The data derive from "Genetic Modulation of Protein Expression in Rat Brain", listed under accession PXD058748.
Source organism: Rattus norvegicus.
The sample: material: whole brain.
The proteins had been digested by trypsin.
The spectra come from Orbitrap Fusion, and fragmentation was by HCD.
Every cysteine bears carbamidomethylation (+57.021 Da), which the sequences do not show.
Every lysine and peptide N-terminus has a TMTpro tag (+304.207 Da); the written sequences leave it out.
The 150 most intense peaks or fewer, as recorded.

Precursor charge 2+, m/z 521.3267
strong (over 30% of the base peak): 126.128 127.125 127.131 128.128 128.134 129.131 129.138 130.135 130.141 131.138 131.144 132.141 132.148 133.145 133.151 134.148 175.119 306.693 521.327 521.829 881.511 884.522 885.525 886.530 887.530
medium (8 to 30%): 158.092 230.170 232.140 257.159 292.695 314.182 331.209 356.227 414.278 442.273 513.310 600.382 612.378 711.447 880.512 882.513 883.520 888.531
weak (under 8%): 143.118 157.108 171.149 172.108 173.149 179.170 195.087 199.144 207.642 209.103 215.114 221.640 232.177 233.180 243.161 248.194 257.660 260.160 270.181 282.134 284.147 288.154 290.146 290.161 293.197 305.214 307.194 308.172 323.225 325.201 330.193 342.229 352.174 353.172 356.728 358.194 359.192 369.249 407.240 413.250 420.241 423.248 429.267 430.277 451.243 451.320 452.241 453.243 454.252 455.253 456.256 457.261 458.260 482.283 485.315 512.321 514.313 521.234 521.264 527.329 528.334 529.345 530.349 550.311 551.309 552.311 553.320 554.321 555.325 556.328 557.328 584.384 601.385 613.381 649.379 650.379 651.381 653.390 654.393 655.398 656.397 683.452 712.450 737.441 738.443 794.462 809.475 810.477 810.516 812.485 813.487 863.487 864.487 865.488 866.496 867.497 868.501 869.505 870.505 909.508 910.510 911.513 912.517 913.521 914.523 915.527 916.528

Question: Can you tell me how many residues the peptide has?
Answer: Number of residues: 7.

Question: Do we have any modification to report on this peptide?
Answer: None to report.

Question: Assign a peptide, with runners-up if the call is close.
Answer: HAVVVGR
Estimated probability: 0.99

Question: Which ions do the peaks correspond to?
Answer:
y_1: 175.12
y_2: 232.14
y_3: 331.21
y_4: 430.28
y_5: 529.35
y_6: 600.38
b_1: 442.27
b_2: 513.31
b_3: 612.38
b_4: 711.45
b_4^2+: 356.23
b_5: 810.52
y_1-18: 157.11
y_1-17: 158.09
y_2-17: 215.11
y_3-17: 314.18
y_4-17: 413.25
a_1: 414.28
a_2: 485.32
a_3: 584.38
a_4: 683.45
prec-18^2+: 512.32
prec^2+: 521.33
AVV internal: 270.18
AVVV internal: 369.25
intact tag: 305.21
tag reporter: 126.13
tag reporter: 127.13
tag reporter: 127.13
tag reporter: 128.13
tag reporter: 128.13
tag reporter: 129.13
tag reporter: 129.14
tag reporter: 130.14
tag reporter: 130.14
tag reporter: 131.14
tag reporter: 131.14
tag reporter: 132.14
tag reporter: 132.15
tag reporter: 133.15
tag reporter: 133.15
tag reporter: 134.15
b_4^2+ isotope: 356.73
b_2 isotope: 514.31
prec^2+ isotope: 521.83
y_5 isotope: 530.35
y_6 isotope: 601.39
b_3 isotope: 613.38
b_4 isotope: 712.45

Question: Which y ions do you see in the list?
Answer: y1, y2, y3, y4, y5 and y6.

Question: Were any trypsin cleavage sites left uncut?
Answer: Count: 0.

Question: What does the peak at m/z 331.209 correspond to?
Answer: m/z 331.209 is y_3: the last 3 residues (VGR), charge 1+.

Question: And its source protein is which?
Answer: C-1-tetrahydrofolate synthase, cytoplasmic (Mthfd1, P27653), residues 167 to 173.